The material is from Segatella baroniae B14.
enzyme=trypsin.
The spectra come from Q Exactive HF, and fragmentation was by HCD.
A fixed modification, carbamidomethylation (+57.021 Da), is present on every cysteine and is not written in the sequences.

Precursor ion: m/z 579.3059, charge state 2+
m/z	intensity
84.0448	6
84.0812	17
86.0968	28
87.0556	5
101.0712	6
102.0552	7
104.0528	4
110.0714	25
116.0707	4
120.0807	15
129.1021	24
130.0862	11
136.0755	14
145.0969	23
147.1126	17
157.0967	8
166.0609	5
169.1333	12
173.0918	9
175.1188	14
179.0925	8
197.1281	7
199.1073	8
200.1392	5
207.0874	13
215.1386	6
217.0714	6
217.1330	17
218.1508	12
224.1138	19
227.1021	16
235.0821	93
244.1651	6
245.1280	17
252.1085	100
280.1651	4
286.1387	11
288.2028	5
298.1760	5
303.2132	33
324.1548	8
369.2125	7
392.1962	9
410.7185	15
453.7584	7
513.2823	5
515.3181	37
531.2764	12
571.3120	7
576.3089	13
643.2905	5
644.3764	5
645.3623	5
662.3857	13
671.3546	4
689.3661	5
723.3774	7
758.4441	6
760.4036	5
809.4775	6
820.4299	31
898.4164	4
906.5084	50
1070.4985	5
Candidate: NHPFFPSLAK
Match probability: 99%
Other possibilities: -
Modifications: none | Elemental formula: C56H80N14O13 | Error: -4.9 ppm | Bond coverage: 5 of 9 | Protein match: Uncharacterized protein (PBR_1468, D8DTI4) | Position in protein: 628-637 | Protein's organism: Segatella baroniae
Fragment annotation: 84.0812 imm(K-NH3); 86.0968 imm(L/I); 87.0556 a1; 110.0714 imm(H); 120.0807 imm(F); 129.1021 y1-H2O; 130.0862 y1-NH3; 147.1126 y1; 200.1392 y2-H2O; 217.1330 int. PF-CO; 218.1508 y2; 224.1138 a2; 235.0821 b2-NH3; 245.1280 int. PF; 252.1085 b2; 280.1651 int. PSL-H2O; 298.1760 int. PSL; 369.2125 int. PSLA; 392.1962 int. PFF; 453.7584 y8 2+; 513.2823 y9-H2O 2+; 515.3181 y5; 644.3764 y6-H2O; 645.3623 y6-NH3; 662.3857 y6; 689.3661 int. PFFPSL; 906.5084 y8